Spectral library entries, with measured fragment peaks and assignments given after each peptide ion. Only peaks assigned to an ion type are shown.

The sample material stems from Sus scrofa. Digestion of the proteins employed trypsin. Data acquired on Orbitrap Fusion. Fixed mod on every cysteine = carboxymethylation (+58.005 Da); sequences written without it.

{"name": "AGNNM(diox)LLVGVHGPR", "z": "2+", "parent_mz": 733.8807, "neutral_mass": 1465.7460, "peaks": [[622.349, 100, "y6"], [721.419, 78, "y7"], [834.504, 67, "y8"], [947.590, 38, "y9"], [466.258, 32, "y4"], [329.196, 26, "y3"], [1110.619, 18, "y10"], [503.161, 15, "b5-NH3"], [616.249, 12, "b6-NH3"], [520.189, 10, "b5"], [565.327, 9, "y5"], [272.174, 9, "y2"], [725.377, 9, "precursor-NH3++"], [175.120, 8, "y1"], [1224.660, 8, "y11"], [729.333, 8, "b7-NH3"], [340.128, 6, "b4-NH3"], [391.169, 6, "NM(diox)L internal"], [392.128, 5, "NNM(diox) internal"], [633.275, 5, "b6"], [746.365, 5, "b7"], [278.084, 5, "NM(diox) internal"], [718.366, 5, "a7"], [724.876, 4, "precursor-H2O++"], [828.403, 4, "b8-NH3"], [612.836, 4, "y11++"], [669.859, 3, "y12++"], [357.154, 3, "b4"], [1138.570, 3, "b11"], [229.095, 3, "NN internal"], [504.251, 3, "NM(diox)LL internal"], [449.153, 3, "GNNM(diox) internal"]]}
ID confidence: probable, 90%

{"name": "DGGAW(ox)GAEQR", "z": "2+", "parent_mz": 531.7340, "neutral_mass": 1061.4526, "peaks": [[560.285, 100, "y5"], [762.361, 56, "y6"], [230.079, 43, "b3"], [175.120, 28, "y1"], [372.679, 20, "y6-H2O++"], [303.181, 20, "y2"], [173.057, 15, "b2"], [503.264, 13, "y4"], [381.684, 12, "y6++"], [833.401, 11, "y7"], [432.226, 10, "y3"], [301.120, 7, "b4"], [890.422, 6, "y8"], [158.094, 5, "y1-NH3"], [286.152, 5, "y2-NH3"], [543.255, 5, "y5-NH3"], [745.336, 4, "y6-NH3"], [274.123, 4, "AW(ox) internal"], [260.104, 4, "W(ox)G internal"], [145.062, 3, "a2"], [273.122, 3, "a4"], [102.056, 2, "imm E"], [744.345, 2, "y6-H2O"]]}
ID confidence: probable, 90%

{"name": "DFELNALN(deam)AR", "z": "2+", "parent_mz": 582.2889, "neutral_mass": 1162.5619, "peaks": [[235.108, 100, "a2"], [246.156, 70, "y2"], [659.347, 61, "y6"], [772.431, 46, "y7"], [263.103, 38, "b2"], [392.146, 38, "b3"], [901.472, 27, "y8"], [361.183, 24, "y3"], [545.305, 21, "y5"], [474.268, 20, "y4"], [175.119, 10, "y1"], [120.081, 8, "imm F"], [642.325, 6, "y6-NH3"], [215.139, 6, "EL-CO internal"], [690.310, 6, "b6"], [883.459, 5, "y8-H2O"], [225.124, 4, "EL-H2O internal"], [277.118, 4, "FE internal"], [339.166, 4, "ELN-H2O internal"], [884.448, 4, "y8-NH3"], [374.134, 3, "b3-H2O"], [505.231, 3, "b4"], [602.246, 3, "b5-NH3"], [344.155, 3, "y3-NH3"], [243.134, 3, "EL internal"], [187.073, 3, "N(deam)A internal"], [755.401, 2, "y7-NH3"], [364.152, 2, "a3"], [487.218, 2, "b4-H2O"], [357.177, 2, "ELN internal"]]}
ID confidence: confident, 99%

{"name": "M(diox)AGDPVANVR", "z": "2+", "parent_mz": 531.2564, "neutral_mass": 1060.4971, "peaks": [[655.398, 100, "y6"], [207.082, 61, "a2"], [235.077, 42, "b2"], [827.449, 17, "y8"], [459.274, 15, "y4"], [292.100, 14, "b3"], [407.128, 11, "b4"], [328.202, 10, "y6++"], [175.121, 9, "y1"], [558.344, 7, "y5"], [770.425, 5, "y7"], [136.044, 5, "a1"], [638.371, 4, "y6-NH3"], [169.135, 4, "PV-CO internal"], [197.130, 3, "PV internal"], [244.096, 3, "AGD internal"], [388.235, 3, "y3"], [382.214, 2, "PVAN internal"], [274.190, 2, "y2"], [442.244, 1, "y4-NH3"], [481.283, 1, "PVANV internal"], [257.164, 1, "y2-NH3"], [898.488, 1, "y9"], [285.161, 1, "VAN internal"], [158.094, 1, "y1-NH3"], [129.067, 1, "AG internal"]]}
ID confidence: probable, 90%